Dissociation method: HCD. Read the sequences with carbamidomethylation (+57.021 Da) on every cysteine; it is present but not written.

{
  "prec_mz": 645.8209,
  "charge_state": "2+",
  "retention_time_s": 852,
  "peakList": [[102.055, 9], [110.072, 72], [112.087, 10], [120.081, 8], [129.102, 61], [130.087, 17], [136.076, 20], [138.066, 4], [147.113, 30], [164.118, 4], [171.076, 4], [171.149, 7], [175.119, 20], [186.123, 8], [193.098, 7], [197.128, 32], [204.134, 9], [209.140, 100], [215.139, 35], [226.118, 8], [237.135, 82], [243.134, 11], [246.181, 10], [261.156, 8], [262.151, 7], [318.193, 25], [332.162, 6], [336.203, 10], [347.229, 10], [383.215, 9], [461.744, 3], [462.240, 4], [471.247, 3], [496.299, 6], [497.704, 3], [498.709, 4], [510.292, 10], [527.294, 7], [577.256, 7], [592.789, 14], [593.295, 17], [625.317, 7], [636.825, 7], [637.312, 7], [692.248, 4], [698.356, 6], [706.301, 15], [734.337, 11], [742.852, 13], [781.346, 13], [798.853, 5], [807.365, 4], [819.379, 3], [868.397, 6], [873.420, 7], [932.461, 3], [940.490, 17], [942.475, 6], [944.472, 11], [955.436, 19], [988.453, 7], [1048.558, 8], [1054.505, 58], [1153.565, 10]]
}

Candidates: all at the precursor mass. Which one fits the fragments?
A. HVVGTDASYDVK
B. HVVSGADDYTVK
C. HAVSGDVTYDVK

(B)
Matched fragment ions of the b and y series: 7 for A, 12 for B and 4 for C.

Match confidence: very strong, 99%
Assigned peaks:
H immonium 110.07
y1-H2O 129.10
y1-NH3 130.09
Y immonium 136.08
y1 147.11
a2 209.14
b2 237.14
y2 246.18
b3-H2O 318.19
b3 336.20
y3 347.23
b5-H2O 462.24
y4 510.29
y5 625.32
precursor-NH3++ 637.31
b8 781.35
y8 868.40
y9 955.44
y10 1054.51
y11 1153.57